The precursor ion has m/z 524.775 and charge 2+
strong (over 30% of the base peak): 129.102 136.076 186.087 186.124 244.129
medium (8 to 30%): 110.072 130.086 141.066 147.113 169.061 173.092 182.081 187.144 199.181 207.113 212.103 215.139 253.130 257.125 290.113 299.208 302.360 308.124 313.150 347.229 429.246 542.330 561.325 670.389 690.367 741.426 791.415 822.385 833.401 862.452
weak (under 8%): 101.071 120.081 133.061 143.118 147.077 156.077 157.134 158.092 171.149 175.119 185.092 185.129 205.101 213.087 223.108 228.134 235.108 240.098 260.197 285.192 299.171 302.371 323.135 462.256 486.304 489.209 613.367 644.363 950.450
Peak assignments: {"y1": 147.077, "y2": 244.129, "y4": 429.246, "y5": 542.330, "y6": 613.367, "y7": 670.389, "y8": 741.426, "b3": 308.124, "b3-H2O": 290.113, "b6-H2O": 489.209, "internal GAIG": 299.171, "internal IGK": 299.208, "imm(Q)": 101.071, "imm(Y)": 136.076}
Rank 1: GSYAGAIGKPQ (0.99)
Modified residues: none; Calculated monoisotopic mass: 1047.5349 Da; Share of listed intensity explained: 38%; Bond coverage: 7 of 10; Observed mass: 1047.535 Da; Cleavage: one end was not made by the enzyme; Order taken from the database: G1-Y3, G8-K9
Looks chimeric with: ANATEVDSLK [z=2] - y1 147.113, b2 186.087, b3 257.125, y2 260.197, y3 347.229, y4 462.256, y5 561.325, y6 690.367, y7 791.415, y8 862.452

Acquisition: Derived from Legionella pneumophila. The protease used was trypsin. Tandem mass spectra were obtained on Q Exactive by means of HCD fragmentation.